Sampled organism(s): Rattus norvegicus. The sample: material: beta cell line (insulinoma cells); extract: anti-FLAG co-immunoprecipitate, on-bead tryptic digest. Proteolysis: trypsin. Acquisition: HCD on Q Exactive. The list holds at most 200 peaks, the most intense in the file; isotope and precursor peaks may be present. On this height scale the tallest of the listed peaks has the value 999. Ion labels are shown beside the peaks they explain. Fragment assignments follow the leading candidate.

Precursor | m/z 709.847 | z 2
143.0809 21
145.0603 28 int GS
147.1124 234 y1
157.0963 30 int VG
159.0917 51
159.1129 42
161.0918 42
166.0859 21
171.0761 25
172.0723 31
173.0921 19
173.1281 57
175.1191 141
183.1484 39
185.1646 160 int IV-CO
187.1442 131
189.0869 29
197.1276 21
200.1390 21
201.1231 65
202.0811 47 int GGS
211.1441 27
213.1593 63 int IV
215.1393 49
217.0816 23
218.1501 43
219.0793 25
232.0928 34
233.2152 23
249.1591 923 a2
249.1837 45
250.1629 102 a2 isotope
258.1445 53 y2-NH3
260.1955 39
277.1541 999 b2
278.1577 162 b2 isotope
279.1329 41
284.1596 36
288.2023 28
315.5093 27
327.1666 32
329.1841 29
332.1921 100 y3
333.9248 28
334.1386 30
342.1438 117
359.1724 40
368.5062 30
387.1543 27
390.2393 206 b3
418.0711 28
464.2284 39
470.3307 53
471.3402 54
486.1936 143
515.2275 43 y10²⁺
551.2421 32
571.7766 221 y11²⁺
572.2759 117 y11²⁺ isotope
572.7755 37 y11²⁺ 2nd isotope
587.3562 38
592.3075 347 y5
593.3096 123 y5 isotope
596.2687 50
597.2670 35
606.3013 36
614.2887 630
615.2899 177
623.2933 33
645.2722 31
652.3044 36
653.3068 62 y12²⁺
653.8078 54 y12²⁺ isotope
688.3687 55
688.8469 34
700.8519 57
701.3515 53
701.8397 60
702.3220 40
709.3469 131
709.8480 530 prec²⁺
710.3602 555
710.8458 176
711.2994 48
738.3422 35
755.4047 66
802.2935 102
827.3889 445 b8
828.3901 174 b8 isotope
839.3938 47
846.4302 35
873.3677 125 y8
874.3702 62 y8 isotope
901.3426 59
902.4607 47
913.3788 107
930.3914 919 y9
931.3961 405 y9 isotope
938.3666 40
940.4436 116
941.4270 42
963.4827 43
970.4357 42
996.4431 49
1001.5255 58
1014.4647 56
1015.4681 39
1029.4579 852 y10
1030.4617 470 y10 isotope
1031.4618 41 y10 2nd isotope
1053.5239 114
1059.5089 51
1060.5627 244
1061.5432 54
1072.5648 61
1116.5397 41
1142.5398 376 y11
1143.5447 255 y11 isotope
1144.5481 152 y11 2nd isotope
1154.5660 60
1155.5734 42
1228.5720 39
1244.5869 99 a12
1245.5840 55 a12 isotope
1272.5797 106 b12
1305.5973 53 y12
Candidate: LYIVGGSDPYGQK plus a sodium ion in place of a proton (+21.982 Da), site not determined
Confidence: 0.90
Close rivals: none close
Observed mass: 1417.679 Da